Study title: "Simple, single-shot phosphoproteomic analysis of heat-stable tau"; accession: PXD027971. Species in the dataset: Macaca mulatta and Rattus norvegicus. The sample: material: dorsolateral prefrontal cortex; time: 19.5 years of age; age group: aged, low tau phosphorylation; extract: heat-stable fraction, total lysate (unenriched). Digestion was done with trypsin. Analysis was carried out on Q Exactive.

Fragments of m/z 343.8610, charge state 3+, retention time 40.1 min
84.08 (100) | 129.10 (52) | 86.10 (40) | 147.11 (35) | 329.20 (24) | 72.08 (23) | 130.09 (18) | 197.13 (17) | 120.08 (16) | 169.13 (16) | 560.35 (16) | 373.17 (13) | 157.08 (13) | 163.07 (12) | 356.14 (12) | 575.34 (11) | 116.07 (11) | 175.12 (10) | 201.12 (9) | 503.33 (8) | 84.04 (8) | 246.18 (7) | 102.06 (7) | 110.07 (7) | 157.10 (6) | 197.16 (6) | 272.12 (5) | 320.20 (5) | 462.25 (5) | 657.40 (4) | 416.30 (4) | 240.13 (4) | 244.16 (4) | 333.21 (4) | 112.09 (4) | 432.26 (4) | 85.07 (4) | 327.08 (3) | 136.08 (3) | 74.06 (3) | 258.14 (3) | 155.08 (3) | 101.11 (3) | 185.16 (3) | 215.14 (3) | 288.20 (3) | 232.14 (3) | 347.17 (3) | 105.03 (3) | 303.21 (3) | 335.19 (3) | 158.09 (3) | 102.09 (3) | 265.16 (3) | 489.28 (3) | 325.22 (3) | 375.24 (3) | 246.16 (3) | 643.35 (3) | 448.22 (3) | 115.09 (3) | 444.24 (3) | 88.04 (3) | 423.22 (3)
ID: KEDPGSLRK
Reliability: 99%
Molecular formula: C43H76N14O15
Theoretical neutral mass: 1028.5615 Da
Mass error: -0.3 ppm
Backbone bonds with an ion: 7 of 8
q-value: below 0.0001
Protein's organism: Macaca mulatta
Peak assignments:
84.08 (100) immonium K-NH3 | 129.10 (52) y(1)-H2O | 86.10 (40) immonium L/I | 147.11 (35) y(1) | 329.20 (24) y(6)++ | 72.08 (23) n/a | 130.09 (18) y(1)-NH3 | 197.13 (17) n/a | 120.08 (16) n/a | 169.13 (16) n/a | 560.35 (16) y(5) | 373.17 (13) b(3) | 157.08 (13) n/a | 163.07 (12) n/a | 356.14 (12) b(3)-NH3 | 575.34 (11) n/a | 116.07 (11) n/a | 175.12 (10) n/a | 201.12 (9) n/a | 503.33 (8) y(4) | 84.04 (8) immonium E-H2O | 246.18 (7) n/a | 102.06 (7) immonium E | 110.07 (7) n/a | 157.10 (6) n/a | 197.16 (6) n/a | 272.12 (5) n/a | 320.20 (5) y(6)-H2O++ | 462.25 (5) n/a | 657.40 (4) y(6) | 416.30 (4) y(3) | 240.13 (4) b(2)-H2O | 244.16 (4) n/a | 333.21 (4) n/a | 112.09 (4) immonium R-NH3 | 432.26 (4) n/a | 85.07 (4) n/a | 327.08 (3) n/a | 136.08 (3) n/a | 74.06 (3) y(1)++ | 258.14 (3) b(2) | 155.08 (3) n/a | 101.11 (3) a(1) | 185.16 (3) n/a | 215.14 (3) n/a | 288.20 (3) n/a | 232.14 (3) n/a | 347.17 (3) n/a | 105.03 (3) n/a | 303.21 (3) y(2) | 335.19 (3) n/a | 158.09 (3) n/a | 102.09 (3) n/a | 265.16 (3) n/a | 489.28 (3) n/a | 325.22 (3) n/a | 375.24 (3) n/a | 246.16 (3) n/a | 643.35 (3) n/a | 448.22 (3) n/a | 115.09 (3) n/a | 444.24 (3) n/a | 88.04 (3) immonium D | 423.22 (3) n/a